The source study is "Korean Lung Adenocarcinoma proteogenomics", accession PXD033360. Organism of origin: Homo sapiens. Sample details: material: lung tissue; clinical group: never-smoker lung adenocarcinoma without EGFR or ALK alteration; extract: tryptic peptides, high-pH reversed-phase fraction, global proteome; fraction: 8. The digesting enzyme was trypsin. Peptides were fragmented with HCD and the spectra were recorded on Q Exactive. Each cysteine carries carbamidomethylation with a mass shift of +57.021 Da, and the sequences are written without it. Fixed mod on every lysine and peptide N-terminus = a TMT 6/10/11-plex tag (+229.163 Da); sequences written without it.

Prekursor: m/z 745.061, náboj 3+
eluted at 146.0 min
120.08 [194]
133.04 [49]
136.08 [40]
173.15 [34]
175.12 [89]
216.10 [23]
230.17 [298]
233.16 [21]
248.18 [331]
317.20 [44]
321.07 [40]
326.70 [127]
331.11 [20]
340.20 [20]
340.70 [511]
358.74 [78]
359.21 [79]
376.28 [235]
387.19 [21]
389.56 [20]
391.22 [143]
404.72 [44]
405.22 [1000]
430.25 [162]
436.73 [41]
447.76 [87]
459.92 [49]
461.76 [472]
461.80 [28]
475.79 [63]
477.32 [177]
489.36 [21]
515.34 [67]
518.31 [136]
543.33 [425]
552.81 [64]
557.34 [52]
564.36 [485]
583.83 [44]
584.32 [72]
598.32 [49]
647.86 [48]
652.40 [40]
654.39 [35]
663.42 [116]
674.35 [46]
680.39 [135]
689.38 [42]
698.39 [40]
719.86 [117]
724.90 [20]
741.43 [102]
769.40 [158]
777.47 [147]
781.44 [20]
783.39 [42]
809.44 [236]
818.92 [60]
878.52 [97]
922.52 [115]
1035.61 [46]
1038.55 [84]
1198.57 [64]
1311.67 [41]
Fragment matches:
376.28	y1 +K
477.32	y2 +T
564.36	y3 +S
663.42	y4 +V
777.47	y5 +N
878.52	y6 +T
1038.55	y7 +C
1198.57	y8 +C
1311.67	y9 +L
359.21	b1 +E
430.25	b2 +A
543.33	b3 +L
680.39	b4 +H
340.70	b4²⁺
809.44	b5 +E
405.22	b5²⁺
922.52	b6 +L
461.76	b6²⁺
1035.61	b7 +L
518.31	b7²⁺
598.32	b8²⁺ +C
719.86	b10-H2O²⁺
515.34	a3
652.40	a4
781.44	a5
216.10	int(TN)
321.07	int(CC)
133.04	imm. C(cam)
230.17	intact tag
First choice: EALHELLCCTNVSTK
Conf.: 99%
Calculated mass: 2232.1648 Da; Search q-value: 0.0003; From protein: Integrator complex subunit 4 (INTS4, Q96HW7); Position in protein: 465-479; Species: Homo sapiens